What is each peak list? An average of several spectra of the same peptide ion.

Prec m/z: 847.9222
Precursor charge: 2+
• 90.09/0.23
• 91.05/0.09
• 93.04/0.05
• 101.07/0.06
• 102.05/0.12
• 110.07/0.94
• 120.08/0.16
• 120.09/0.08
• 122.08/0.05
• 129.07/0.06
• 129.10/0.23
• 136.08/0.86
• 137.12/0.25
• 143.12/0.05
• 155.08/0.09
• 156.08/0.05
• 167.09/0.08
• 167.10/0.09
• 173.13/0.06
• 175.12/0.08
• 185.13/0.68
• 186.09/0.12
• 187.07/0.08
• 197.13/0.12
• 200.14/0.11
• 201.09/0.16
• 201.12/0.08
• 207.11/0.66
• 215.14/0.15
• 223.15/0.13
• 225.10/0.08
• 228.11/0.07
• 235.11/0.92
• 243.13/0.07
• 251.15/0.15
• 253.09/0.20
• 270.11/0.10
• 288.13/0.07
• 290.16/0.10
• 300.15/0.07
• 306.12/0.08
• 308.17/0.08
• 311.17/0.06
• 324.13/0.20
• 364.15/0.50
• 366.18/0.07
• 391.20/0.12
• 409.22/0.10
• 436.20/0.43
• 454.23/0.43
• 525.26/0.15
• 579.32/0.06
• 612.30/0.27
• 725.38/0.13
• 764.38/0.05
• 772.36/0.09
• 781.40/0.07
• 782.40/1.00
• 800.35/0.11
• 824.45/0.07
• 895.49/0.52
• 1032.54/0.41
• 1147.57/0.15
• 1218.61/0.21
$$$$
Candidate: YAEIADHLGLSAPGDR[Label:13C(6)15N(4)] [almost certain]
Formula: C67[13C]6H113N17[15N]4O25
Calculated mass: 1693.8299 Da
Share of listed intensity explained: 76%
From protein: Bifunctional aldehyde-alcohol dehydrogenase AdhE (adhE, P0A9Q7)
Position in protein: 775-790
Taxon: Escherichia coli
Ions assigned: 102.05 immonium E | 110.07 immonium H | 136.08 immonium Y | 155.08 int. PG | 173.13 int. LS-CO | 185.13 y1+ | 187.07 int. AD | 201.09 int. AE | 201.12 int. LS | 207.11 a2+ | 215.14 int. EI-CO | 223.15 int. HL-CO | 225.10 int. DH-CO | 235.11 b2+ | 243.13 int. EI | 251.15 int. HL | 253.09 int. DH | 270.11 int. PGD | 300.15 y2+ | 308.17 int. HLG | 324.13 int. ADH | 364.15 b3+ | 366.18 int. DHL | 454.23 y4+ | 525.26 y5+ | 612.30 y6+ | 725.38 y7+ | 764.38 y8-H2O+ | 772.36 a7+ | 782.40 y8+ | 800.35 b7+ | 895.49 y9+ | 1032.54 y10+ | 1147.57 y11+ | 1218.61 y12+

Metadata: Organism(s): Escherichia coli. Ion dissociation was performed by HCD.